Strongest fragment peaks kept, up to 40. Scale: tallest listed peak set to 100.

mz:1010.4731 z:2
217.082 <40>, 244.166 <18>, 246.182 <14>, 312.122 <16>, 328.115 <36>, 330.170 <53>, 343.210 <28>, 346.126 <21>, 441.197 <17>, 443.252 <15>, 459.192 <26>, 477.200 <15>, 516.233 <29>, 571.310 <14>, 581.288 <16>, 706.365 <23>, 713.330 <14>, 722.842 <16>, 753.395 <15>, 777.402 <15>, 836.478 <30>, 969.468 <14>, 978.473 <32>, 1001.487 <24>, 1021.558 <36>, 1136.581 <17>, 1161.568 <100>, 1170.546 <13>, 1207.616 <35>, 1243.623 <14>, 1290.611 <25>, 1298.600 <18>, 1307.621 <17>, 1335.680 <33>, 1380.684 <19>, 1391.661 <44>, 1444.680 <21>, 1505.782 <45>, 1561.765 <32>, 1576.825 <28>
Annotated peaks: precursor-CH4SO^2 at 978.473, b4-H2O at 459.192, y12 at 1444.680, y12-CH4SO at 1380.684, b11 at 1298.600, y11 at 1307.621, y12^2 at 722.842, b3-H2O at 312.122, b4 at 477.200, y11-CH4SO at 1243.623, b6 at 713.330, y2 at 246.182, b10 at 1170.546
Candidates: {"[Acetyl]-GETFVHTNELQM[Oxidation]EEAVK": "less likely"}

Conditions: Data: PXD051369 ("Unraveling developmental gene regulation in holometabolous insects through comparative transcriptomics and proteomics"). The material is from Bombyx mori. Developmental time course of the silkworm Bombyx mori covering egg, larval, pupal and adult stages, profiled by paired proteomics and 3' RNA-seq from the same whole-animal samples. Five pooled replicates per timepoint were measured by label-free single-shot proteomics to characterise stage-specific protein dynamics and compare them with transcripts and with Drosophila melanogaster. The sample: material: whole animal; time: pupa, day 3 post-pupation; stage: pupa. The proteins were cleaved with trypsin. Instrument used: Orbitrap Exploris 480. Fragmentation used: HCD.